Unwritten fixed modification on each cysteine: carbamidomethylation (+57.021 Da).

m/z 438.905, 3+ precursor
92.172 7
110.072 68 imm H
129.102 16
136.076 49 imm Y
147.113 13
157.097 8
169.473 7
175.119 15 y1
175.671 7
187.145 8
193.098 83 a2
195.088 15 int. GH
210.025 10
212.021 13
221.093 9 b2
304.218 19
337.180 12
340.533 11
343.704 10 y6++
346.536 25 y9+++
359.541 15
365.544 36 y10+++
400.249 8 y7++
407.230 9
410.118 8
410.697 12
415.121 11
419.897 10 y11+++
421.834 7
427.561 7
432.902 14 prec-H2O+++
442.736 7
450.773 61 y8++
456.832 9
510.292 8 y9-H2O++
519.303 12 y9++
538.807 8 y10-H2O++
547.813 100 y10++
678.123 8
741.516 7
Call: GYGHTLGNALRR 0.99
Molecular formula: C56H91N21O16; Explained intensity: 70%; Backbone bonds with an ion: 7 of 11; Protein match: DNA-directed RNA polymerase subunit alpha (rpoA, Q0K645); Protein's organism: Cupriavidus necator; Observed mass: 1313.693 Da; Order not fixed by the main ion series: G7-R11

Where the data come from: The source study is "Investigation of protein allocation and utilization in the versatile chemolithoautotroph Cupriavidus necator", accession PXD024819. This one is from Cupriavidus necator H16. The proteins underwent trypsin digestion. The fragmentation method was HCD, and the measurements were made on Q Exactive HF.